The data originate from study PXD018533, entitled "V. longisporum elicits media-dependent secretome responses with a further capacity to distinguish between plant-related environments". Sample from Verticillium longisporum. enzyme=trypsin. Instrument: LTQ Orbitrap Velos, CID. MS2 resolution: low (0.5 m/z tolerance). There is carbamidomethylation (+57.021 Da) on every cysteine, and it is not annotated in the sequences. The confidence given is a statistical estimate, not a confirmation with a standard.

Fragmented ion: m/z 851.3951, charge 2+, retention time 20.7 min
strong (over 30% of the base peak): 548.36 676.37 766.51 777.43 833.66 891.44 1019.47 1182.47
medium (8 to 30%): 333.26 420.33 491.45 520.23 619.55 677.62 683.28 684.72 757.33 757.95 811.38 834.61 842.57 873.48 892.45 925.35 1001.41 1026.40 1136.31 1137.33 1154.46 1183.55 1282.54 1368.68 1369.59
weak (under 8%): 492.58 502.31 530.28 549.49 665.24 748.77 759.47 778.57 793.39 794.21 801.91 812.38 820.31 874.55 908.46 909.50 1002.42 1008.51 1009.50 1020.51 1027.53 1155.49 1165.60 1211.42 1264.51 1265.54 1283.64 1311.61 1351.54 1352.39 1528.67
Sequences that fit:
  VAYGEYQNTGAGASGTR: 99%
PTMs: none | Formula: C71H108N22O27 | Cleavages seen: 14 of 16 | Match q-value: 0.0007 | Termini: one end was not made by the enzyme | Order not shown by the fragments: G15-R17
Labelled peaks: y3 at 333.26, y4 at 420.33, y5 at 491.45, b5-H2O at 502.31, b5 at 520.23, y6-H2O at 530.28, y6 at 548.36, y6 M+1 at 549.49, y7 at 619.55, b6-H2O at 665.24, y8 at 676.37, b6 at 683.28, y14^2+ at 684.72, y15-H2O^2+ at 757.33, y9-H2O at 759.47, y15^2+ at 766.51, y9 at 777.43, y9 M+1 at 778.57, b7-H2O at 793.39, y16^2+ at 801.91, b7 at 811.38, b7 M+1 at 812.38, precursor-H2O^2+ at 842.57, y10-H2O at 873.48, y10 at 891.44, y10 M+1 at 892.45, b8-NH3 at 908.46, b8-NH3 M+1 at 909.50, b8 at 925.35, y11-H2O at 1001.41, b9-H2O at 1008.51, y11 at 1019.47, y11 M+1 at 1020.51, b9 at 1026.40, b9 M+1 at 1027.53, b11 at 1154.46, b11 M+1 at 1155.49, y12-NH3 at 1165.60, y12 at 1182.47, y12 M+1 at 1183.55, b12 at 1211.42, b13-H2O at 1264.51, b13 at 1282.54, b13 M+1 at 1283.64, y13 at 1311.61, y14 at 1368.68